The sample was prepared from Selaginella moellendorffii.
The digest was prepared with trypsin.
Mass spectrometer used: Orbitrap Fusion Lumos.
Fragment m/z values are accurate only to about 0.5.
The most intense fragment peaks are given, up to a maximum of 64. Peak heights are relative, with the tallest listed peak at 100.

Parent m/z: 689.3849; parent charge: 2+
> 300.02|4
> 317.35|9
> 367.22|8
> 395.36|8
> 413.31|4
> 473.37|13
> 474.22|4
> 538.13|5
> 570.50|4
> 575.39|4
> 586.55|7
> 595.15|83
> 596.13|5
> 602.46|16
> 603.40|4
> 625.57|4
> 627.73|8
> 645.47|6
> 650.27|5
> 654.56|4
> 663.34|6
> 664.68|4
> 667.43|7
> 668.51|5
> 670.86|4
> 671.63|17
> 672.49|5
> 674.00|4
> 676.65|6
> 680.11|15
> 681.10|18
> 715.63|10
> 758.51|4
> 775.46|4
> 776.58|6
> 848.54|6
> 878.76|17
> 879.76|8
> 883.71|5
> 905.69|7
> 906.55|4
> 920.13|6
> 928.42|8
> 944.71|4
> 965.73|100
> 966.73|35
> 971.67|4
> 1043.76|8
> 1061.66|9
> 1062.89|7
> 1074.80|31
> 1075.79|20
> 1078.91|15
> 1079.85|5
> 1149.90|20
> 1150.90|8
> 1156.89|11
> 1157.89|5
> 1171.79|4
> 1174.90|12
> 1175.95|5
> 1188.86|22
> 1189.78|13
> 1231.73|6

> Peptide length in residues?
Residue count: 13.

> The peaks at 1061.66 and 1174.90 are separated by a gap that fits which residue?
Here the gap is 113.24, a match for leucine or isoleucine (L/I) with its residue mass of 113.08.

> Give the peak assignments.
y3 = 317.35; y5 = 473.37; y6 = 602.46; y7 = 715.63; y8 = 878.76; y9 = 965.73; y10 = 1078.91; y11 = 1149.90; b4 = 413.31; b6 = 663.34; b7 = 776.58; b8 = 905.69; b10 = 1061.66; b11 = 1174.90; b4-H2O = 395.36; b6-H2O = 645.47; b7-H2O = 758.51; b9-H2O = 944.71; b10-H2O = 1043.76; b11-H2O = 1156.89; y5 M+1 = 474.22; y6 M+1 = 603.40; y8 M+1 = 879.76; b8 M+1 = 906.55; y9 M+1 = 966.73; y10 M+1 = 1079.85; y11 M+1 = 1150.90; b11-H2O M+1 = 1157.89; b11 M+1 = 1175.95

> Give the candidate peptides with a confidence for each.
EVAISYLEGVIGK 0.99

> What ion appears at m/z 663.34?
m/z: 663.34 | Ion: b6 | Description: the first 6 residues (EVAISY), charge 1+

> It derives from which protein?
PCI domain-containing protein (SELMODRAFT_187248, D8TC07), residues 88 to 100; it is shared, with other genes numbering 1.

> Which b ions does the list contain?
b4, b6, b7, b8, b10 and b11.